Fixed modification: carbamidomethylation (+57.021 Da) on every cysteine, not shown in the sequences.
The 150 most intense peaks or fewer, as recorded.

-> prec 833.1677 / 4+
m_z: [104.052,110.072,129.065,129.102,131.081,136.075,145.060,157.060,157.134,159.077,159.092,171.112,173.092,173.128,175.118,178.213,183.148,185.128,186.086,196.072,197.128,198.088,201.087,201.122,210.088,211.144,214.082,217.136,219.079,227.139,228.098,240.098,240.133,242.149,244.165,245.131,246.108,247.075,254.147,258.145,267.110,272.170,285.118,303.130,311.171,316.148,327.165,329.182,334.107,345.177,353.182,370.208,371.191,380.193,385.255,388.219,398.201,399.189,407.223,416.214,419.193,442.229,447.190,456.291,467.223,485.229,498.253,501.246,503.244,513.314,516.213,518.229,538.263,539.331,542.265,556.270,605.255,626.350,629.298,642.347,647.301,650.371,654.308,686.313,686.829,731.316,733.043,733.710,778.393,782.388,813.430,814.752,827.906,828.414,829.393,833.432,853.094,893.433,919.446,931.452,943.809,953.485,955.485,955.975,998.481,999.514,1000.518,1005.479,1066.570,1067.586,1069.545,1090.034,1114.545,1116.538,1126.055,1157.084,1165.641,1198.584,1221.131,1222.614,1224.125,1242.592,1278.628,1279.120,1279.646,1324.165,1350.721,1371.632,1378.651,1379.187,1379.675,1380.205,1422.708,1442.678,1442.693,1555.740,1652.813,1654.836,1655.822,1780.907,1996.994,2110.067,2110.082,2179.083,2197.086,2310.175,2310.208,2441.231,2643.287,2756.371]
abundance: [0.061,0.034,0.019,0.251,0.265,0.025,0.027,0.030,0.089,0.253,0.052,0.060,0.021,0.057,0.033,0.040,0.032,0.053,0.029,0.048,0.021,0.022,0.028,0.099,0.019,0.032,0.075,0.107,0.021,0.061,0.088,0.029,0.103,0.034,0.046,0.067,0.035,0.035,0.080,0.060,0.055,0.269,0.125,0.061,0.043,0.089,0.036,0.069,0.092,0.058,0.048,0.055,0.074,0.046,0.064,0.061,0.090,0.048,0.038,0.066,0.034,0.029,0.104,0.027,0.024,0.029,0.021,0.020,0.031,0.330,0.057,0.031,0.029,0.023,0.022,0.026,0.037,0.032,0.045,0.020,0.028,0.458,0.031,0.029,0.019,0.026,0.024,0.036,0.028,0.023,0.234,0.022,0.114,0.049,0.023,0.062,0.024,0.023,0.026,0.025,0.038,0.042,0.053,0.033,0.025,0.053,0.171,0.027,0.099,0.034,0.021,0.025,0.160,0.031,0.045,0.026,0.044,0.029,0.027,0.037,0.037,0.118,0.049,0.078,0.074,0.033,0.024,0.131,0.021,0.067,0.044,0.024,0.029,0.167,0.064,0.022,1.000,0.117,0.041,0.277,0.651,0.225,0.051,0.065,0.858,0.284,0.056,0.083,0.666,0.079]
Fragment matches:
  175.118 y1 +R
  272.170 y2 +P
  385.255 y3 +I
  456.291 y4 +A
  513.314 y5 +G
  650.371 y6 +H
  813.430 y7 +Y
  407.223 y7++
  999.514 y8 +W
  1114.545 y9 +D
  1242.592 y10 +Q
  1371.632 y11 +E
  686.313 y11++
  1442.678 y12 +A
  1555.740 y13 +L
  778.393 y13++
  1652.813 y14 +P
  1780.907 y15 +K
  955.485 y16++ +E
  1996.994 y17 +S
  2110.067 y18 +I
  2197.086 y19 +S
  733.043 y19+++
  2310.175 y20 +I
  2441.231 y21 +M
  1221.131 y21++
  1278.628 y22++ +D
  2643.287 y23 +S
  2756.371 y24 +L
  919.446 y24+++
  159.077 b2 +SA
  329.182 b4 +LG
  416.214 b5 +S
  503.244 b6 +S
  2179.083 y19-H2O
  1090.034 y19-H2O++
  254.147 b3-H2O
  311.171 b4-H2O
  398.201 b5-H2O
  485.229 b6-H2O
  556.270 b7-H2O
  131.081 a2
  244.165 a3
  388.219 a5
  129.065 int(GA)
  145.060 int(GS)
  157.134 int(AL-CO)
  171.112 int(LG)
  173.092 int(AE-CO)
  173.128 int(LS-CO)
  183.148 int(PL-CO)
  185.128 int(AL)
  201.087 int(AE)
  201.122 int(LS)
  211.144 int(PL)
  217.136 int(MI-CO)
  219.079 int(DM-CO)
  228.098 int(SSA-H2O)
  240.133 int(EK-H2O)
  242.149 int(ALG)
  245.131 int(MI)
  246.108 int(SSA)
  247.075 int(DM)
  258.145 int(EK)
  303.130 int(GSSA)
  316.148 int(LSD)
  327.165 int(SEK-H2O)
  334.107 int(SDM)
  345.177 int(SEK)
  442.229 int(SEKP)
  447.190 int(LSDM)
  654.308 int(PLAEQD)
  104.052 M immonium
  110.072 H immonium
  136.075 Y immonium
  159.092 W immonium
  1279.120 y22++ isotope
Hits:
  SALGSSALSDMISISEKPLAEQDWYHGAIPR | 0.99
PTMs: none
Chemical formula: C146H229N39O48S
Bond coverage: 28 of 30
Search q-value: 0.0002
Observed mass: 3328.642 Da
Residues whose order the peaks leave open: S1-A2, L3-G4

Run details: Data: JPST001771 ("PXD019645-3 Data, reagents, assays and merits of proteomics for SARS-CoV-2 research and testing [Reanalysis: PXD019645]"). Sample conditions: material: cells. Enzyme: trypsin. Measured on Orbitrap Fusion Lumos.